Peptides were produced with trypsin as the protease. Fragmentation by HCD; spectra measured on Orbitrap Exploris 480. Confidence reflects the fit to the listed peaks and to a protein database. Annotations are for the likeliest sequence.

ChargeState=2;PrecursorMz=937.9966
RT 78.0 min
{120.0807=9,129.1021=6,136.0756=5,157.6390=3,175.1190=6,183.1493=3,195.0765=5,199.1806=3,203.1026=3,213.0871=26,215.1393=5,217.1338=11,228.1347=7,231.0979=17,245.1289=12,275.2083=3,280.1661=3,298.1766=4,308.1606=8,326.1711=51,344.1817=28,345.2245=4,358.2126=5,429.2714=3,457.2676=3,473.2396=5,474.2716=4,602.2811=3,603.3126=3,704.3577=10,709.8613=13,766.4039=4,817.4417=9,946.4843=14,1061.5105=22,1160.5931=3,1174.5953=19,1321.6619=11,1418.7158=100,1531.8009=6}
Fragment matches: 175.1190 is y1+ +R, 345.2245 is y3+ +AV, 474.2716 is y4+ +E, 603.3126 is y5+ +E, 704.3577 is y6+ +T, 817.4417 is y7+ +L, 946.4843 is y8+ +E, 1061.5105 is y9+ +D, 1174.5953 is y10+ +L, 1321.6619 is y11+ +F, 1418.7158 is y12+ +P, 709.8613 is y12++, 1531.8009 is y13+ +L, 766.4039 is y13++, 231.0979 is b2+ +ET, 344.1817 is b3+ +I, 457.2676 is b4+ +L, 213.0871 is b2-H2O+, 326.1711 is b3-H2O+, 203.1026 is a2+, 429.2714 is a4+, 215.1393 is internal-TI, 217.1338 is internal-PF-CO, 245.1289 is internal-PF, 358.2126 is internal-LPF, 473.2396 is internal-PFLD, 602.2811 is internal-PFLDE, 120.0807 is imm F
Best candidate: ETILPFLDELTEEAVR
Confidence in the match: 90%
Modified residues: none
Theoretical neutral mass: 1873.9673 Da
Intensity explained: 88%
Bonds covered: 13 of 15
Order not fixed by the main ion series: E1-T2, A14-V15